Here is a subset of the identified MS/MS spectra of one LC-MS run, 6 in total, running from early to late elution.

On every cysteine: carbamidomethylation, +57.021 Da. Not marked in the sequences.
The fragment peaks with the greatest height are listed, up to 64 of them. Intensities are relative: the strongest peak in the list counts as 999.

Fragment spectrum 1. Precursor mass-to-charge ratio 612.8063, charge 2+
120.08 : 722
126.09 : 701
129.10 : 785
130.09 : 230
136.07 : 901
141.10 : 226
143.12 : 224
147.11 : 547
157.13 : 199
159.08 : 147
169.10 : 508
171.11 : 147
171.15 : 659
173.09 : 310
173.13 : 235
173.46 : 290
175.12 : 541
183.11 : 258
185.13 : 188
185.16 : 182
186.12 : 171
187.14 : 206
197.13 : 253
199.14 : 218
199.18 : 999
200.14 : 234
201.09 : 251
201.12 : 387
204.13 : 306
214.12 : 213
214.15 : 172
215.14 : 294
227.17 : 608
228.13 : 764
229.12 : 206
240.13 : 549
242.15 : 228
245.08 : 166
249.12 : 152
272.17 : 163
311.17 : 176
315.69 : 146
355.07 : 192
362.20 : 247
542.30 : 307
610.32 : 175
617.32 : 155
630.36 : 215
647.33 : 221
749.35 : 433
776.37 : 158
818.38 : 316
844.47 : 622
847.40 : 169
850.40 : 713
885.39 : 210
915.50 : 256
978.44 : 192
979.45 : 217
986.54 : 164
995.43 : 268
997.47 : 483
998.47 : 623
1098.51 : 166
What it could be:
  AGVFTCNLGTGK (99%)
Theoretical neutral mass: 1223.5969 Da
Intensity explained: 27%
Peaks accounted for:
120.08 : 722 "immonium F"
126.09 : 701 "?"
129.10 : 785 "y1-18"
130.09 : 230 "y1-17"
136.07 : 901 "?"
141.10 : 226 "?"
143.12 : 224 "?"
147.11 : 547 "y1"
157.13 : 199 "?"
159.08 : 147 "?"
169.10 : 508 "?"
171.11 : 147 "?"
171.15 : 659 "?"
173.09 : 310 "?"
173.13 : 235 "?"
173.46 : 290 "?"
175.12 : 541 "?"
183.11 : 258 "?"
185.13 : 188 "?"
185.16 : 182 "?"
186.12 : 171 "y2-18"
187.14 : 206 "?"
197.13 : 253 "?"
199.14 : 218 "?"
199.18 : 999 "?"
200.14 : 234 "a3"
201.09 : 251 "?"
201.12 : 387 "?"
204.13 : 306 "y2"
214.12 : 213 "?"
214.15 : 172 "?"
215.14 : 294 "?"
227.17 : 608 "?"
228.13 : 764 "b3"
229.12 : 206 "?"
240.13 : 549 "?"
242.15 : 228 "?"
245.08 : 166 "?"
249.12 : 152 "?"
272.17 : 163 "?"
311.17 : 176 "?"
315.69 : 146 "?"
355.07 : 192 "?"
362.20 : 247 "y4"
542.30 : 307 "?"
610.32 : 175 "?"
617.32 : 155 "?"
630.36 : 215 "?"
647.33 : 221 "?"
749.35 : 433 "y7"
776.37 : 158 "?"
818.38 : 316 "?"
844.47 : 622 "?"
847.40 : 169 "?"
850.40 : 713 "y8"
885.39 : 210 "?"
915.50 : 256 "?"
978.44 : 192 "?"
979.45 : 217 "y9-18"
986.54 : 164 "?"
995.43 : 268 "?"
997.47 : 483 "y9"
998.47 : 623 "?"
1098.51 : 166 "?"

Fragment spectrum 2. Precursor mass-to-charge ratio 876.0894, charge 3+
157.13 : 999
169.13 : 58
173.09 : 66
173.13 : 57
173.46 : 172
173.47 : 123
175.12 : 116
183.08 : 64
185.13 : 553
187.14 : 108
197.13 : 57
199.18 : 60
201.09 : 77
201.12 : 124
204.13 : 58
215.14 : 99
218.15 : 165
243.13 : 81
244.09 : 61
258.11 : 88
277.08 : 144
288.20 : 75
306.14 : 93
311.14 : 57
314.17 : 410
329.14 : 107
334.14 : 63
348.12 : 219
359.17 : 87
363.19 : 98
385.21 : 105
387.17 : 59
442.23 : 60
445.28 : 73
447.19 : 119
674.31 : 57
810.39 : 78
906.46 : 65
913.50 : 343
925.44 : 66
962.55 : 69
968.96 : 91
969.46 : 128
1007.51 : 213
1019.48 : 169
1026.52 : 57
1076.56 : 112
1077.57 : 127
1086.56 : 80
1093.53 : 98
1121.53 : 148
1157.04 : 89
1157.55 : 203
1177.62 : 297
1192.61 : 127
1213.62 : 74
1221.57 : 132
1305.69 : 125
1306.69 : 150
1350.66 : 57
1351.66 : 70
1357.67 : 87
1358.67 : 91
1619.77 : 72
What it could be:
  AIEAGFTSVMFDGSHYPIEENIAK (99%)
Theoretical neutral mass: 2625.2421 Da
Intensity explained: 59%
Peaks accounted for:
157.13 : 999 "a2"
169.13 : 58 "?"
173.09 : 66 "int. EA-28"
173.13 : 57 "?"
173.46 : 172 "?"
173.47 : 123 "?"
175.12 : 116 "?"
183.08 : 64 "int. EA-18"
185.13 : 553 "b2"
187.14 : 108 "?"
197.13 : 57 "?"
199.18 : 60 "?"
201.09 : 77 "int. EA"
201.12 : 124 "y2-17"
204.13 : 58 "?"
215.14 : 99 "int. IE-28"
218.15 : 165 "y2"
243.13 : 81 "int. IE"
244.09 : 61 "int. EN"
258.11 : 88 "int. EAG"
277.08 : 144 "?"
288.20 : 75 "?"
306.14 : 93 "int. GFT"
311.14 : 57 "?"
314.17 : 410 "b3"
329.14 : 107 "?"
334.14 : 63 "?"
348.12 : 219 "?"
359.17 : 87 "?"
363.19 : 98 "?"
385.21 : 105 "b4"
387.17 : 59 "?"
442.23 : 60 "b5"
445.28 : 73 "y4"
447.19 : 119 "?"
674.31 : 57 "?"
810.39 : 78 "y14^2"
906.46 : 65 "?"
913.50 : 343 "y8"
925.44 : 66 "y16^2"
962.55 : 69 "?"
968.96 : 91 "y17^2"
969.46 : 128 "y17^2 iso1"
1007.51 : 213 "?"
1019.48 : 169 "y18^2"
1026.52 : 57 "?"
1076.56 : 112 "y9"
1077.57 : 127 "?"
1086.56 : 80 "?"
1093.53 : 98 "?"
1121.53 : 148 "y20^2"
1157.04 : 89 "y21^2"
1157.55 : 203 "y21^2 iso1"
1177.62 : 297 "?"
1192.61 : 127 "?"
1213.62 : 74 "y10"
1221.57 : 132 "y22^2"
1305.69 : 125 "?"
1306.69 : 150 "?"
1350.66 : 57 "?"
1351.66 : 70 "?"
1357.67 : 87 "y12"
1358.67 : 91 "y12 iso1"
1619.77 : 72 "y14"

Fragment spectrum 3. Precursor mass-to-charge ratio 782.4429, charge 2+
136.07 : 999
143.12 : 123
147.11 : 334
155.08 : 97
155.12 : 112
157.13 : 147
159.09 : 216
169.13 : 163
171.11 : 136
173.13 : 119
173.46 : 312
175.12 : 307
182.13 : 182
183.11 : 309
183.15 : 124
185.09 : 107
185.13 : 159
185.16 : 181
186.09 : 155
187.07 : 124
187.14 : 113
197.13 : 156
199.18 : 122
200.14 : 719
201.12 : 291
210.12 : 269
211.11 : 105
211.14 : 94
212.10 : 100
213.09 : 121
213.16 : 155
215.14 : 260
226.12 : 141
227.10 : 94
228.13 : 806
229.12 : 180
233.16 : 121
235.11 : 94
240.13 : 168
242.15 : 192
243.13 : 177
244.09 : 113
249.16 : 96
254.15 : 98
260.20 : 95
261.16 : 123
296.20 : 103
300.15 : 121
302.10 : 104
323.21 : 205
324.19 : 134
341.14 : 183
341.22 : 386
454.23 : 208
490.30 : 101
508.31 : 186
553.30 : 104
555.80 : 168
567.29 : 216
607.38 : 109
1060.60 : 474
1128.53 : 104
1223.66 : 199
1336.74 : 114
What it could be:
  QVIYPDQIVFTLK (99%)
Theoretical neutral mass: 1562.8708 Da
Intensity explained: 56%
Peaks accounted for:
136.07 : 999 "immonium Y"
143.12 : 123 "?"
147.11 : 334 "y1"
155.08 : 97 "?"
155.12 : 112 "?"
157.13 : 147 "?"
159.09 : 216 "?"
169.13 : 163 "?"
171.11 : 136 "?"
173.13 : 119 "?"
173.46 : 312 "?"
175.12 : 307 "?"
182.13 : 182 "?"
183.11 : 309 "?"
183.15 : 124 "?"
185.09 : 107 "int. PD-28"
185.13 : 159 "?"
185.16 : 181 "int. VI-28"
186.09 : 155 "?"
187.07 : 124 "?"
187.14 : 113 "int. TL-28"
197.13 : 156 "int. TL-18"
199.18 : 122 "?"
200.14 : 719 "a2"
201.12 : 291 "?"
210.12 : 269 "b2-18"
211.11 : 105 "b2-17"
211.14 : 94 "?"
212.10 : 100 "?"
213.09 : 121 "int. PD"
213.16 : 155 "int. VI"
215.14 : 260 "int. TL"
226.12 : 141 "?"
227.10 : 94 "?"
228.13 : 806 "b2"
229.12 : 180 "?"
233.16 : 121 "?"
235.11 : 94 "?"
240.13 : 168 "?"
242.15 : 192 "int. QI"
243.13 : 177 "?"
244.09 : 113 "int. DQ"
249.16 : 96 "?"
254.15 : 98 "?"
260.20 : 95 "y2"
261.16 : 123 "?"
296.20 : 103 "?"
300.15 : 121 "?"
302.10 : 104 "?"
323.21 : 205 "b3-18"
324.19 : 134 "b3-17"
341.14 : 183 "int. PDQ"
341.22 : 386 "b3"
454.23 : 208 "int. PDQI"
490.30 : 101 "y4-18"
508.31 : 186 "y4"
553.30 : 104 "int. PDQIV"
555.80 : 168 "?"
567.29 : 216 "?"
607.38 : 109 "y5"
1060.60 : 474 "y9"
1128.53 : 104 "?"
1223.66 : 199 "y10"
1336.74 : 114 "y11"

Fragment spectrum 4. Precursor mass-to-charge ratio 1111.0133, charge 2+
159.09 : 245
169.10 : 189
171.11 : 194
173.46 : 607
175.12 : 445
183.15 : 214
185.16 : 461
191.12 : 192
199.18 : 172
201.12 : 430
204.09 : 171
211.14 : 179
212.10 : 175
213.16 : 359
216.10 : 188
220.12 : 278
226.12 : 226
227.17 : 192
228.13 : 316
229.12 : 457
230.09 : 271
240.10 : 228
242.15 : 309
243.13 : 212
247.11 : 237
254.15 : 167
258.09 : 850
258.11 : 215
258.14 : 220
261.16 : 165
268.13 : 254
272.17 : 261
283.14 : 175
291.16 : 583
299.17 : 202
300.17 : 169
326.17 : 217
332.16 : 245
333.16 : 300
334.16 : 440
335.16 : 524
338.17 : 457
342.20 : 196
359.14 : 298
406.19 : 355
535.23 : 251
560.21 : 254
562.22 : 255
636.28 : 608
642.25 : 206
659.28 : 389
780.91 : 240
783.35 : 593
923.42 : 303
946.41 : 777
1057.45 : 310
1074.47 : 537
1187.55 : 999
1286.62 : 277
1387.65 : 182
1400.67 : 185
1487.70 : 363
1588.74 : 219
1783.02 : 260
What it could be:
  LDFPCTSNVLQYFTEDGSK (99%)
Theoretical neutral mass: 2220.0045 Da
Intensity explained: 40%
Peaks accounted for:
159.09 : 245 "?"
169.10 : 189 "?"
171.11 : 194 "?"
173.46 : 607 "?"
175.12 : 445 "?"
183.15 : 214 "?"
185.16 : 461 "?"
191.12 : 192 "?"
199.18 : 172 "?"
201.12 : 430 "a2"
204.09 : 171 "?"
211.14 : 179 "?"
212.10 : 175 "?"
213.16 : 359 "?"
216.10 : 188 "?"
220.12 : 278 "?"
226.12 : 226 "?"
227.17 : 192 "?"
228.13 : 316 "?"
229.12 : 457 "b2"
230.09 : 271 "?"
240.10 : 228 "?"
242.15 : 309 "?"
243.13 : 212 "?"
247.11 : 237 "?"
254.15 : 167 "?"
258.09 : 850 "?"
258.11 : 215 "?"
258.14 : 220 "?"
261.16 : 165 "?"
268.13 : 254 "?"
272.17 : 261 "?"
283.14 : 175 "?"
291.16 : 583 "y3"
299.17 : 202 "?"
300.17 : 169 "?"
326.17 : 217 "?"
332.16 : 245 "?"
333.16 : 300 "?"
334.16 : 440 "?"
335.16 : 524 "?"
338.17 : 457 "?"
342.20 : 196 "?"
359.14 : 298 "int. PCT"
406.19 : 355 "y4"
535.23 : 251 "y5"
560.21 : 254 "int. PCTSN"
562.22 : 255 "?"
636.28 : 608 "y6"
642.25 : 206 "?"
659.28 : 389 "int. PCTSNV"
780.91 : 240 "?"
783.35 : 593 "y7"
923.42 : 303 "y16^2"
946.41 : 777 "y8"
1057.45 : 310 "y9-17"
1074.47 : 537 "y9"
1187.55 : 999 "y10"
1286.62 : 277 "y11"
1387.65 : 182 "?"
1400.67 : 185 "y12"
1487.70 : 363 "y13"
1588.74 : 219 "y14"
1783.02 : 260 "?"

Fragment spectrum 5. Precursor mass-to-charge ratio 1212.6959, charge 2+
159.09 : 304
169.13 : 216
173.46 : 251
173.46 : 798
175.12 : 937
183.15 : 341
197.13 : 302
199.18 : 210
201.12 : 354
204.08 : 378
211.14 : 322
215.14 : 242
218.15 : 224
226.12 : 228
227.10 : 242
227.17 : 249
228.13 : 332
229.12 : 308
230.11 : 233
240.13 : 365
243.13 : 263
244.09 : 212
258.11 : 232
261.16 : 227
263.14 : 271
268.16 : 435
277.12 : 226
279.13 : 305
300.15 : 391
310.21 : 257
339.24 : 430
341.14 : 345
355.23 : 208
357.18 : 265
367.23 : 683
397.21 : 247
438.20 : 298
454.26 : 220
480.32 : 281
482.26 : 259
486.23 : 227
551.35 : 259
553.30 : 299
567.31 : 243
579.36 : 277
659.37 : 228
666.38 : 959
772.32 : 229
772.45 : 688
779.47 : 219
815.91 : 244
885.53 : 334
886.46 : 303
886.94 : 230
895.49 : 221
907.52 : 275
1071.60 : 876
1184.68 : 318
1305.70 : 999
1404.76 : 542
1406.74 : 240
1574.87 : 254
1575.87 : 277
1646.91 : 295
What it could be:
  IADPLGVIAGIVPVTNPTSTTIFK (90%)
Theoretical neutral mass: 2423.3676 Da
Intensity explained: 20%
Peaks accounted for:
159.09 : 304 "?"
169.13 : 216 "?"
173.46 : 251 "?"
173.46 : 798 "?"
175.12 : 937 "?"
183.15 : 341 "?"
197.13 : 302 "?"
199.18 : 210 "?"
201.12 : 354 "?"
204.08 : 378 "?"
211.14 : 322 "?"
215.14 : 242 "?"
218.15 : 224 "?"
226.12 : 228 "?"
227.10 : 242 "?"
227.17 : 249 "?"
228.13 : 332 "?"
229.12 : 308 "?"
230.11 : 233 "?"
240.13 : 365 "?"
243.13 : 263 "?"
244.09 : 212 "?"
258.11 : 232 "?"
261.16 : 227 "?"
263.14 : 271 "?"
268.16 : 435 "?"
277.12 : 226 "?"
279.13 : 305 "?"
300.15 : 391 "b3"
310.21 : 257 "?"
339.24 : 430 "?"
341.14 : 345 "?"
355.23 : 208 "?"
357.18 : 265 "?"
367.23 : 683 "?"
397.21 : 247 "b4"
438.20 : 298 "?"
454.26 : 220 "?"
480.32 : 281 "?"
482.26 : 259 "?"
486.23 : 227 "?"
551.35 : 259 "?"
553.30 : 299 "?"
567.31 : 243 "b6"
579.36 : 277 "?"
659.37 : 228 "?"
666.38 : 959 "b7"
772.32 : 229 "?"
772.45 : 688 "?"
779.47 : 219 "b8"
815.91 : 244 "?"
885.53 : 334 "?"
886.46 : 303 "?"
886.94 : 230 "?"
895.49 : 221 "?"
907.52 : 275 "b10"
1071.60 : 876 "?"
1184.68 : 318 "?"
1305.70 : 999 "y12"
1404.76 : 542 "y13"
1406.74 : 240 "?"
1574.87 : 254 "y15"
1575.87 : 277 "y15 iso1"
1646.91 : 295 "?"

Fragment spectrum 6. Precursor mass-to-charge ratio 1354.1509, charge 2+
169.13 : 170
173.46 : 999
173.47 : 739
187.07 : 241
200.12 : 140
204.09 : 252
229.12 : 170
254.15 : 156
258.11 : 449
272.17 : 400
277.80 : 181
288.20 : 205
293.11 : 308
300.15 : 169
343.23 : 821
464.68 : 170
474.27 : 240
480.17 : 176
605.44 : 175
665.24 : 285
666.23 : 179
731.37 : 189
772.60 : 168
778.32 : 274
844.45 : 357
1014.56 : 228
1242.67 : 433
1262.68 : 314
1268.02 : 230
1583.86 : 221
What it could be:
  AGEYEDLADCDLIVEAVLEQMPVK (90%)
Theoretical neutral mass: 2706.2768 Da
Intensity explained: 41%
Peaks accounted for:
169.13 : 170 "?"
173.46 : 999 "?"
173.47 : 739 "?"
187.07 : 241 "?"
200.12 : 140 "?"
204.09 : 252 "?"
229.12 : 170 "?"
254.15 : 156 "?"
258.11 : 449 "b3"
272.17 : 400 "?"
277.80 : 181 "?"
288.20 : 205 "?"
293.11 : 308 "?"
300.15 : 169 "int. DLA"
343.23 : 821 "y3"
464.68 : 170 "?"
474.27 : 240 "y4"
480.17 : 176 "?"
605.44 : 175 "?"
665.24 : 285 "b6"
666.23 : 179 "?"
731.37 : 189 "y6"
772.60 : 168 "?"
778.32 : 274 "b7"
844.45 : 357 "y7"
1014.56 : 228 "y9"
1242.67 : 433 "y11"
1262.68 : 314 "?"
1268.02 : 230 "?"
1583.86 : 221 "y14"

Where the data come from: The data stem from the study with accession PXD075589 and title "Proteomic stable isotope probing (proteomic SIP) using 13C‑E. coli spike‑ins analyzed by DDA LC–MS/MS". Fecal and culture pellets lysed in SDS/DTT with sonication, TCA/acetone precipitation, urea resolubilisation, iodoacetamide alkylation, FASP trypsin digestion, desalting; spike-in mixes analysed by nanoLC-MS/MS (XSelect CSH C18) on Orbitrap Fusion in DDA mode. Digestion of the proteins employed trypsin. The spectra come from Orbitrap Fusion, and fragmentation was by HCD.